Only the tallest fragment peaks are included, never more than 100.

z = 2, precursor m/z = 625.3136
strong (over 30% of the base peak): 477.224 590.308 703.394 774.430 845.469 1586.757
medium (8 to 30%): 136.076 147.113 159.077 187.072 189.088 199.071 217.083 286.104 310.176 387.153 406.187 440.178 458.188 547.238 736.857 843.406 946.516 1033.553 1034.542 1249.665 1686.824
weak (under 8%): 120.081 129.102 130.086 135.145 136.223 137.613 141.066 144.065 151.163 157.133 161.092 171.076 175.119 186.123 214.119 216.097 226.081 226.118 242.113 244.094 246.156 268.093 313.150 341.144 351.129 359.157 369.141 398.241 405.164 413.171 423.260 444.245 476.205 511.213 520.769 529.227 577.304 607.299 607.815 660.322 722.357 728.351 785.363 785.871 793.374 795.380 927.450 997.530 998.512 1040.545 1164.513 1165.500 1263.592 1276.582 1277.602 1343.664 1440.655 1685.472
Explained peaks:
* 774.430 = y7
* 590.308 = y5
* 703.394 = y6
* 845.469 = y8
* 477.224 = y4
* 946.516 = y9
* 1033.553 = y10
* 286.104 = b3-H2O
* 217.083 = b2
* 406.187 = y3
* 387.153 = b4-H2O
* 189.088 = a2
* 458.188 = b5-H2O
* 547.238 = b6
* 199.071 = b2-H2O
* 175.119 = y1
* 529.227 = b6-H2O
* 246.156 = y2
* 660.322 = b7
* 476.205 = b5
* 405.164 = b4
Best match: DTSTAALLAC(cam)AR
ID confidence: 0.99
Theoretical neutral mass: 1248.6132 Da
Mass error: -0.5 ppm
Matched intensity: 58%
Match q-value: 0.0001
Source protein: alpha-glucosidase (LOC113492491, A0A7E5VBV1)
Organism: Trichoplusia ni
Measured neutral mass: 1248.613 Da
Order taken from the database: D1-T2

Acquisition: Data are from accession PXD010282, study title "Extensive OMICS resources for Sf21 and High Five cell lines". The study's record names Spodoptera frugiperda and Trichoplusia ni. The sample: strain: High Five; material: cells; extract: tryptic peptides, high pH reversed-phase prefractionated; method: MaxQuant Andromeda peak list, HCD FTMS. The proteins were cleaved with trypsin. Fragment peaks have been charge-reduced to 1+ wherever their charge could be determined.